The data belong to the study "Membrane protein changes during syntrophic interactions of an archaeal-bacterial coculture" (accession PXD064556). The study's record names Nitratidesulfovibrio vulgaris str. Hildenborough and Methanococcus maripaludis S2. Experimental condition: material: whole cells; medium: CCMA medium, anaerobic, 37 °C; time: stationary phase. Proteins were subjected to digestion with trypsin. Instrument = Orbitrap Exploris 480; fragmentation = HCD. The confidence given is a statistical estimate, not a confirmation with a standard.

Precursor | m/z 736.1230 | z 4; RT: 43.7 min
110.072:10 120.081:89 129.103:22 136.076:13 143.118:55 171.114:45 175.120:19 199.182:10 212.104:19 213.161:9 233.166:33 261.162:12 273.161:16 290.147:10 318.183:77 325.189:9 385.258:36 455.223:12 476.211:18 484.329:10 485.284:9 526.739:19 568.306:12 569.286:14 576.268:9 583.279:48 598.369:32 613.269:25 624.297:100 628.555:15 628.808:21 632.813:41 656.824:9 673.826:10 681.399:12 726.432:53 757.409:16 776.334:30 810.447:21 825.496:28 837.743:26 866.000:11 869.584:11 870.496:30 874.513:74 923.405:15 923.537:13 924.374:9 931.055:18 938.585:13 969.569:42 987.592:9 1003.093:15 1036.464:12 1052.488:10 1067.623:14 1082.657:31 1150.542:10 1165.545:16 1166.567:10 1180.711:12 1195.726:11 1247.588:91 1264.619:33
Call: AVFLPDGWKHMEALVPNLFYHGEDR
Est. probability: 99%
Runners-up: n/a
PTMs: none
Theoretical neutral mass: 2940.4381 Da
Precursor error: +8.4 ppm
Explained intensity: 49%
Source protein: Leucine-binding protein domain-containing protein (DVU_0810, Q72DW9)
Measured neutral mass: 2940.463 Da
Order not fixed by the main ion series: A1-V2, P5-L14, N17-L18, G22-E23
Marked peaks: Imm-H (110.072); Imm-F (120.081); Imm-Y (136.076); a2 (143.118); b2 (171.114); y1 (175.120); int. PN (212.104); int. LV (213.161); int. FL-CO (233.166); int. FL (261.162); y2 (290.147); b3 (318.183); int. PNL (325.189); y4 (476.211); int. WKHM (583.279); y5 (613.269); y10++ (624.297); y22++++ (656.824); y11++ (673.826); y6 (776.334); y21+++ (837.743); y7 (923.405); y9 (1150.542); y10 (1247.588)
Probable second peptide in the scan: LKEVADTIVIIPNDKLLEIVQNVPLR/4 at m/z 736.44, with y3 (385.258); y4 (484.329); y5 (598.369); y6 (726.432); b7 (757.409); y7 (825.496); b8 (870.496); y8 (938.585); b9 (969.569); y9 (1067.623); b10 (1082.657); y10 (1180.711)